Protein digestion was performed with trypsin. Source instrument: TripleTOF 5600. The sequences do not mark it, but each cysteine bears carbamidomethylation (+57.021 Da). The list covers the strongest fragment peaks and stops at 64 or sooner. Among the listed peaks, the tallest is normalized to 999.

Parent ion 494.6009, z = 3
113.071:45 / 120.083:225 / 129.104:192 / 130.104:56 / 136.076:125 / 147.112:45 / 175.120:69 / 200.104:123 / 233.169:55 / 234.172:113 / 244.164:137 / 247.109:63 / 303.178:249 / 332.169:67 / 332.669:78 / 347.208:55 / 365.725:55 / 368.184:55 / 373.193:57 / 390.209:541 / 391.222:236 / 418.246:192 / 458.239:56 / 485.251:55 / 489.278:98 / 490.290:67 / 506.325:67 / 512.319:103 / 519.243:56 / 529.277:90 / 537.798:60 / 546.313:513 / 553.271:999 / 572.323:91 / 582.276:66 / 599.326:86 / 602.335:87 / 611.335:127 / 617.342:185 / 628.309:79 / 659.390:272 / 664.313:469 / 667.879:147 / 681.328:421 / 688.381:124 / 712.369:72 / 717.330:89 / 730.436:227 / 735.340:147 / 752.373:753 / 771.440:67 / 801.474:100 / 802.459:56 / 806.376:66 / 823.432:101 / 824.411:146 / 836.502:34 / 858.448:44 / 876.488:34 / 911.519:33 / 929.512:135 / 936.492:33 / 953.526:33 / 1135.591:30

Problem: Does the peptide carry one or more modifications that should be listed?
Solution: Modifications to report: none.

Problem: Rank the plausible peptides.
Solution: AFKAQIAAQYSGAR, probability 99%

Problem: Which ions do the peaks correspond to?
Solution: 175.120 (y1), 303.178 (y3), 390.209 (y4), 553.271 (y5), 681.328 (y6), 752.373 (y7), 936.492 (y9), 1135.591 (y11), 347.208 (b3), 418.246 (b4), 546.313 (b5), 659.390 (b6), 730.436 (b7), 801.474 (b8), 929.512 (b9), 664.313 (y6-NH3), 332.169 (y6-H2O^2), 735.340 (y7-NH3), 806.376 (y8-NH3), 529.277 (b5-NH3), 911.519 (b9-H2O), 537.798 (b10-H2O^2), 200.104 (internal AQ), 120.083 (immonium F), 136.076 (immonium Y)